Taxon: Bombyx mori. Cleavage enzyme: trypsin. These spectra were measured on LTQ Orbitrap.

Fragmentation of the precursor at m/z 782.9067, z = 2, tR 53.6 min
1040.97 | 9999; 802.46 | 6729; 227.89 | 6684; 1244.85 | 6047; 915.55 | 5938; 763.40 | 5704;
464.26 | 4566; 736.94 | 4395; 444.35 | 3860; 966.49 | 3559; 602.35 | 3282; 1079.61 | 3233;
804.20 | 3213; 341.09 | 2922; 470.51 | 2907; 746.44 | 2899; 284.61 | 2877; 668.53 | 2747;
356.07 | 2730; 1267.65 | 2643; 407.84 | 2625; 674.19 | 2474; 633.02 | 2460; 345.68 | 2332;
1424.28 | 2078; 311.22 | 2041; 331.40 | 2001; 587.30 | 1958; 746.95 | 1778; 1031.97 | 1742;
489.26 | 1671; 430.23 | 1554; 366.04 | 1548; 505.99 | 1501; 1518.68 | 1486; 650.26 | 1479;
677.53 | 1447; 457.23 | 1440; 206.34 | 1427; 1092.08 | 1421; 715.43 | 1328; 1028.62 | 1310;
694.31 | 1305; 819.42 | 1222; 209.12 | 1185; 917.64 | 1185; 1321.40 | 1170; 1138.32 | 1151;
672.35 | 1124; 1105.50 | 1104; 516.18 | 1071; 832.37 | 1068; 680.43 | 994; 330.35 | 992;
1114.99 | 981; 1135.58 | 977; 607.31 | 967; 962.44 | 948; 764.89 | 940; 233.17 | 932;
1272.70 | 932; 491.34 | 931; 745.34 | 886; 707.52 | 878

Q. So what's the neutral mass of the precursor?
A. Subtract 1.00728 from the m/z and multiply the result by 2: 1563.799 Da.

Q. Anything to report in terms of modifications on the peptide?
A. Yes, it is modified: deamidation on Q4.

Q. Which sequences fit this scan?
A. YEDQ(deam)IISIINDLK (95%)

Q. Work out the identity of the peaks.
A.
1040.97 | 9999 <n/a>; 802.46 | 6729 <y7>; 227.89 | 6684 <n/a>; 1244.85 | 6047 <n/a>; 915.55 | 5938 <y8>; 763.40 | 5704 <n/a>;
464.26 | 4566 <n/a>; 736.94 | 4395 <n/a>; 444.35 | 3860 <n/a>; 966.49 | 3559 <n/a>; 602.35 | 3282 <y5>; 1079.61 | 3233 <n/a>;
804.20 | 3213 <n/a>; 341.09 | 2922 <n/a>; 470.51 | 2907 <n/a>; 746.44 | 2899 <n/a>; 284.61 | 2877 <n/a>; 668.53 | 2747 <n/a>;
356.07 | 2730 <n/a>; 1267.65 | 2643 <n/a>; 407.84 | 2625 <n/a>; 674.19 | 2474 <n/a>; 633.02 | 2460 <n/a>; 345.68 | 2332 <n/a>;
1424.28 | 2078 <n/a>; 311.22 | 2041 <n/a>; 331.40 | 2001 <n/a>; 587.30 | 1958 <n/a>; 746.95 | 1778 <n/a>; 1031.97 | 1742 <n/a>;
489.26 | 1671 <y4>; 430.23 | 1554 <n/a>; 366.04 | 1548 <n/a>; 505.99 | 1501 <n/a>; 1518.68 | 1486 <n/a>; 650.26 | 1479 <b5>;
677.53 | 1447 <n/a>; 457.23 | 1440 <n/a>; 206.34 | 1427 <n/a>; 1092.08 | 1421 <n/a>; 715.43 | 1328 <y6>; 1028.62 | 1310 <y9>;
694.31 | 1305 <n/a>; 819.42 | 1222 <n/a>; 209.12 | 1185 <n/a>; 917.64 | 1185 <n/a>; 1321.40 | 1170 <n/a>; 1138.32 | 1151 <n/a>;
672.35 | 1124 <n/a>; 1105.50 | 1104 <n/a>; 516.18 | 1071 <n/a>; 832.37 | 1068 <b7-18>; 680.43 | 994 <n/a>; 330.35 | 992 <n/a>;
1114.99 | 981 <n/a>; 1135.58 | 977 <n/a>; 607.31 | 967 <n/a>; 962.44 | 948 <n/a>; 764.89 | 940 <n/a>; 233.17 | 932 <n/a>;
1272.70 | 932 <y11>; 491.34 | 931 <n/a>; 745.34 | 886 <b6-18>; 707.52 | 878 <n/a>